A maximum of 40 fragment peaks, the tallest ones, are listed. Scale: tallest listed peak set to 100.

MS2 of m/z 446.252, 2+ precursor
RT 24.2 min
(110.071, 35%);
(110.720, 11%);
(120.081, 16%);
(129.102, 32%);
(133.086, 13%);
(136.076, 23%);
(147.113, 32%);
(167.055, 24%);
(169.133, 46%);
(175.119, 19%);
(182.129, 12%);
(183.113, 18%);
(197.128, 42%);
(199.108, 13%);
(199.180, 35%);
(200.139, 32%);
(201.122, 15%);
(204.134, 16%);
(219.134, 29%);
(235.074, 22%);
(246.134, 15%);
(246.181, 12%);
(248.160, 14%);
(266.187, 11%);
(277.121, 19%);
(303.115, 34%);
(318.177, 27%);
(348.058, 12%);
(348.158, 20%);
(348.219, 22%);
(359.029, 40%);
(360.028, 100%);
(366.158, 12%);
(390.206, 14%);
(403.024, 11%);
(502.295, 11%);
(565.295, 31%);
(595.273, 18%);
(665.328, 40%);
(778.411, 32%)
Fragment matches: y1 +K (147.113) | y2 +G (204.134) | y3 +N (318.177) | y5 +AI (502.295) | y6 +M(+31.99) (665.328) | y7 +L (778.411) | b3 +ILM(+31.99) (390.206) | y1-H2O (129.102) | a2 (199.180) | internal LM(+31.99)A (348.158)
Best candidate: ILM(+31.99)AINGK (0.90)
Modifications: dioxidation on M3 | Molecular formula: C38H70N10O12S | Monoisotopic mass: 890.4895 Da | Intensity explained: 26% | Bonds covered: 6 of 7 | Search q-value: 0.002 | From protein: Membrane-associated progesterone receptor component 1 (PGRMC1, O00264) | Taxon: Homo sapiens | Measured neutral mass: 890.489 Da | Stretches of unproven order: A4-I5

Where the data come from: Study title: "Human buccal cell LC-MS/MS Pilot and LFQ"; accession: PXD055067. Species: Homo sapiens. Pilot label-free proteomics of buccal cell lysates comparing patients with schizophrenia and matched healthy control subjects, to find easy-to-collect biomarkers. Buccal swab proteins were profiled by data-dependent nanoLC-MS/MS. Conditions of this sample: material: buccal epithelial cells; clinical group: schizophrenia. The protease used was trypsin. These are HCD spectra acquired on Q Exactive HF-X.